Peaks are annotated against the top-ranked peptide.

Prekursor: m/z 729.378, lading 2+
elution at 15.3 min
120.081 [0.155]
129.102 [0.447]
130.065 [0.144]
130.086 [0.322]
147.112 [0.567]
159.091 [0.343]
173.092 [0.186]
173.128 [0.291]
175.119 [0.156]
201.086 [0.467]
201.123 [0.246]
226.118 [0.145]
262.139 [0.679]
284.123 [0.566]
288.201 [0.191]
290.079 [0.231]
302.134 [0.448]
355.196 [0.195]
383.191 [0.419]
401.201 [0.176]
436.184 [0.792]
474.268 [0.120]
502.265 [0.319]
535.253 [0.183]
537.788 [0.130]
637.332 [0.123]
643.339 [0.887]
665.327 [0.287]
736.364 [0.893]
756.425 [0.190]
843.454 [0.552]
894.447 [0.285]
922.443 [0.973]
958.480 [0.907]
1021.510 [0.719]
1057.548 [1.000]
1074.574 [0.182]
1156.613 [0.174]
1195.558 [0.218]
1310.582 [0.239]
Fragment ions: 175.119 y1, 288.201 y2, 643.339 y5, 756.425 y6, 843.454 y7, 958.480 y8, 1057.548 y9, 1156.613 y10, 201.086 b2, 302.134 b3, 401.201 b4, 284.123 b3-18, 383.191 b4-18, 894.447 b9-18, 173.092 a2, 173.128 internal-TV-28, 201.123 internal-TV
Suggested sequence: AQ[+0.9840]TVVDSLPEELR [0.98]
Modified residues: deamidation on Q2 | Elemental formula: C62H104N16O24 | Monoisotopic mass: 1456.7409 Da | Matched intensity: 46% | Bond coverage: 9 of 12 | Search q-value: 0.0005 | Taxon: Dictyostelium discoideum | Precursor neutral mass: 1456.741 Da | Order taken from the database: A1-Q2, P9-E11

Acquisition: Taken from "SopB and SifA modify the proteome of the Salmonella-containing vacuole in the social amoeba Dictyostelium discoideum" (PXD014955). The study's record names Dictyostelium discoideum and Salmonella enterica subsp. enterica serovar Typhimurium str. 14028S. The sample: fraction: gel slice 7. Digestion of the proteins employed trypsin. Instrument: Q Exactive (fragmentation by HCD).